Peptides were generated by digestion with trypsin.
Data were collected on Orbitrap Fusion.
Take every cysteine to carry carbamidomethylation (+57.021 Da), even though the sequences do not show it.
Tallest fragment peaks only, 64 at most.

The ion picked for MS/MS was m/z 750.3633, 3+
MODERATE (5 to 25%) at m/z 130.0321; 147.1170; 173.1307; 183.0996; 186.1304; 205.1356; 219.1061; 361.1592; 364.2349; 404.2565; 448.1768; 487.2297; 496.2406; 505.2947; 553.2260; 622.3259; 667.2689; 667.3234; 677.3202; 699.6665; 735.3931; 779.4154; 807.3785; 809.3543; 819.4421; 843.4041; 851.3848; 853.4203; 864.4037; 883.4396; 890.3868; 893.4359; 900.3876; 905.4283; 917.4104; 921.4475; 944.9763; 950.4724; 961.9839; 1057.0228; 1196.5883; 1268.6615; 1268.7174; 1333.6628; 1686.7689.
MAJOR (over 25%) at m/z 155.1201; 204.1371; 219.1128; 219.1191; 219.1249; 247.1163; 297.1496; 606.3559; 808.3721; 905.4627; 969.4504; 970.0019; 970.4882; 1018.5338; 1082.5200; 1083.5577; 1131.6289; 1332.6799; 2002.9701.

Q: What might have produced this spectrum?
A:
1. M[+15.9949]VNGQEELHIISM[+15.9949]ETTSIGK 0.99

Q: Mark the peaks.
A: 204.1371 [y2]; 219.1191 [a2]; 247.1163 [b2]; 361.1592 [b3]; 364.2349 [int(LHI)]; 404.2565 [y4]; 505.2947 [y5]; 606.3559 [y6]; 735.3931 [y7]; 779.4154 [y14-NH3²⁺]; 864.4037 [y8-H2O]; 900.3876 [b8-NH3]; 905.4627 [y9-CH4SO]; 917.4104 [b8]; 944.9763 [y17²⁺]; 969.4504 [y9]; 1082.5200 [y10]; 1131.6289 [y11-CH4SO]; 1332.6799 [y12]; 2002.9701 [y18]

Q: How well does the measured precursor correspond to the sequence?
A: The mass error is -1.5 ppm, as the calculated m/z is 750.3645.

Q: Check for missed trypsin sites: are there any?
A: No.

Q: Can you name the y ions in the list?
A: y2, y4, y5, y6, y7, y9, y10, y12, y17 and y18.

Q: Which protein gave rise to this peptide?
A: Protein-glutamine gamma-glutamyltransferase 4 (TGM4, Q3I1X4, Pongo pygmaeus), residues 400 to 419.